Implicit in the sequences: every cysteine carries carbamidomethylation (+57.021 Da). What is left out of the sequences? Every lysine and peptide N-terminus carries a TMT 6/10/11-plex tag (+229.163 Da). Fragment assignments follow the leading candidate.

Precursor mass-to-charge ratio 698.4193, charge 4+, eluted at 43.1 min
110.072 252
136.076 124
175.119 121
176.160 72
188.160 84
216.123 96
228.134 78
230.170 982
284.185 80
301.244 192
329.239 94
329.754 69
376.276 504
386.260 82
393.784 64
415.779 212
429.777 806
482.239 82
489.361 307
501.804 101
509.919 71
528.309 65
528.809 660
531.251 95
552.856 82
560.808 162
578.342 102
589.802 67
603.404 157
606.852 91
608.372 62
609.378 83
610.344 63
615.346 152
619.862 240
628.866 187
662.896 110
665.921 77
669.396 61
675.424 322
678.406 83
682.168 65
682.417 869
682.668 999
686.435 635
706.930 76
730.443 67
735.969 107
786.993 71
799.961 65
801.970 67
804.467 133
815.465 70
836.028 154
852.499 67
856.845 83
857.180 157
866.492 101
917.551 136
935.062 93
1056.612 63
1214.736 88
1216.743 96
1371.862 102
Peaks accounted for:
- cleaved tag, 230.17
- a1, 301.24
- b1, 329.24
- y1, 376.28
- b4++, 429.78
- y2, 489.36
- b6++, 560.81
- b7++, 610.34
- y4, 675.42
- prec-CH4SO++++, 682.42
- prec-CH4SO++++ M+1, 682.67
- y8++, 686.44
- y9++, 735.97
- y5, 804.47
- y11++, 836.03
- y6, 917.55
- b6-CH4SO, 1056.61
- y8, 1371.86
ID: VKGDM[Oxidation]DVTVPKLEGELK (confidence 99%)
Mods: oxidation on M5
Formula: C113[13C]16H220N24[15N]4O36S
Calculated monoisotopic mass: 2789.6384 Da
Mass error: +3.5 ppm
Explained intensity: 56%
Source protein: AHNAK nucleoprotein (Ahnak, E9Q616)
Organism: Mus musculus
Observed mass: 2789.648 Da

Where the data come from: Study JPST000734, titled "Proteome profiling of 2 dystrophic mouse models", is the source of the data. The biological material was derived from Mus musculus. The digestion used trypsin. Acquisition details: instrument Q Exactive, fragmentation HCD.